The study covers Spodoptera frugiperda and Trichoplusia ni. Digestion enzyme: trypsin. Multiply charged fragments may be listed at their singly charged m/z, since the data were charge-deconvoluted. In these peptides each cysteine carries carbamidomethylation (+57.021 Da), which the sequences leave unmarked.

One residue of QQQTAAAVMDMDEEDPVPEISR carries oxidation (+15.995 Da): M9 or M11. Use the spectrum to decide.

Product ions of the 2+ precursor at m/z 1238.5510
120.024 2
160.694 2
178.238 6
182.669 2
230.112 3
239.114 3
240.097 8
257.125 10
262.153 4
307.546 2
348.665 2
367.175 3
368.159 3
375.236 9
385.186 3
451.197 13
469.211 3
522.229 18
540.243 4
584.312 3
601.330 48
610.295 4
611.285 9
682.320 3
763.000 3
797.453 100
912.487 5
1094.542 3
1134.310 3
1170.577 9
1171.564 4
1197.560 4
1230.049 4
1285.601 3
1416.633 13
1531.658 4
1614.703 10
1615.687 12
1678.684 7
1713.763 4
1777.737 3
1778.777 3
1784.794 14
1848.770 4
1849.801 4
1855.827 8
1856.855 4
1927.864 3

Site: M9. Peptide: QQQTAAAVM[Oxidation]DMDEEDPVPEISR. M9 fits y12 at 1416.633 and y13 at 1531.658; the alternative, M11, fails to.

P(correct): 99%
Marked peaks: int(QT) at 230.112; b2-H2O at 239.114; b2-NH3 at 240.097; b2 at 257.125; y2 at 262.153; b3-H2O at 367.175; b3-NH3 at 368.159; y3 at 375.236; b3 at 385.186; b4-NH3 at 469.211; b5-NH3 at 540.243; y5-NH3 at 584.312; y5 at 601.330; b6-H2O at 610.295; b6-NH3 at 611.285; b7-NH3 at 682.320; y7 at 797.453; y8 at 912.487; y10 at 1170.577; parent-NH3 2+ at 1230.049; y11 at 1285.601; y12 at 1416.633; y13 at 1531.658; y14-CH4SO at 1614.703; y14 at 1678.684; y15-CH4SO at 1713.763; y15 at 1777.737; y16-CH4SO at 1784.794; y16 at 1848.770